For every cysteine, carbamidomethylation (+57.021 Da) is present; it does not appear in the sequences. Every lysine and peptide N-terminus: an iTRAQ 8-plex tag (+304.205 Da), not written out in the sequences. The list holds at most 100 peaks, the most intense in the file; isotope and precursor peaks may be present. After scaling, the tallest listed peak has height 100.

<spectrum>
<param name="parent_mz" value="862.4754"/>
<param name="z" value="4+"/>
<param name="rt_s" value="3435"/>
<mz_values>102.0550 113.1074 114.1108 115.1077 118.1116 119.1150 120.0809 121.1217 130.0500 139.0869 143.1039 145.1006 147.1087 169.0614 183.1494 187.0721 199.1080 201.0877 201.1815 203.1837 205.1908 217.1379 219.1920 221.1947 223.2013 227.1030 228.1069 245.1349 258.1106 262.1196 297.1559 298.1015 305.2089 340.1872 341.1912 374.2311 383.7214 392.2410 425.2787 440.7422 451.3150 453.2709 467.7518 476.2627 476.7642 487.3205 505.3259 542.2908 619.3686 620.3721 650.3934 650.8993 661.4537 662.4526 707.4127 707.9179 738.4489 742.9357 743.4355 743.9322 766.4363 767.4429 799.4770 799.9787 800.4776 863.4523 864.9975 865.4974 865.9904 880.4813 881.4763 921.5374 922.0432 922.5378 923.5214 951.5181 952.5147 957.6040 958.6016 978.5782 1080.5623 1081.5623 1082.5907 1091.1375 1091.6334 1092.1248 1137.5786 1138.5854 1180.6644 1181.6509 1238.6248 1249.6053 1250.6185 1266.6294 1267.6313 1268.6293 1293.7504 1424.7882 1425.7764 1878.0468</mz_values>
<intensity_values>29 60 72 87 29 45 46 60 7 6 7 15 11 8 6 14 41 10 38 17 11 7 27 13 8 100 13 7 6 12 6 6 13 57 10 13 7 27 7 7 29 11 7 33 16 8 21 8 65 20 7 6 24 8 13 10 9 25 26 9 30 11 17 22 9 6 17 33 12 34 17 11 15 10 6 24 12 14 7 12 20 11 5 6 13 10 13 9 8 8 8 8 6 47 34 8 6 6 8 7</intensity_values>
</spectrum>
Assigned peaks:
451.3150	y1 +K
661.4537	y3 +PL
957.6040	y6 +PAQ
650.3934	y8++ +WR
707.4127	y9++ +N
742.9357	y10++ +A
799.4770	y11++ +L
864.9975	y12++ +M
921.5374	y13++ +L
1091.1375	y16++ +PEL
392.2410	b1 +S
505.3259	b2 +L
619.3686	b3 +N
766.4363	b4 +F
880.4813	b5 +N
951.5181	b6 +A
1080.5623	b7 +E
1137.5786	b8 +G
1266.6294	b9 +E
487.3205	b2-H2O
1249.6053	b9-NH3
738.4489	a4
923.5214	a6
1238.6248	a9
297.1559	int(PAQ)
340.1872	int(PEL)
453.2709	int(PELL)
102.0550	immonium E
113.1074	tag reporter
114.1108	tag reporter
115.1077	tag reporter
118.1116	tag reporter
119.1150	tag reporter
121.1217	tag reporter
341.1912	int(PEL) iso1
620.3721	b3 iso1
650.8993	y8++ iso1
662.4526	y3 iso1
707.9179	y9++ iso1
743.4355	y10++ iso1
743.9322	y10++ iso2
767.4429	b4 iso1
799.9787	y11++ iso1
800.4776	y11++ iso2
865.4974	y12++ iso1
922.0432	y13++ iso1
922.5378	y13++ iso2
952.5147	b6 iso1
958.6016	y6 iso1
1081.5623	b7 iso1
1091.6334	y16++ iso1
1138.5854	b8 iso1
1250.6185	b9-NH3 iso1
1267.6313	b9 iso1
1268.6293	b9 iso2
Peptide call: SLNFNAEGEPELLMLANWRPAQPLK, confident, 99%
PTMs: only the fixed ones; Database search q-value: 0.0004; Protein's organism: Capra hircus

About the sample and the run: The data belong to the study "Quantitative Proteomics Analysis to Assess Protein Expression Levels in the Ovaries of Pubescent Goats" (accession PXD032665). This sample is of Capra hircus origin. Conditions of this sample: strain: Anhui white goat; material: ovary; itraq mix: prepubertal and pubertal ovaries. Proteins were cut into peptides with trypsin. Instrument of acquisition: Q Exactive HF.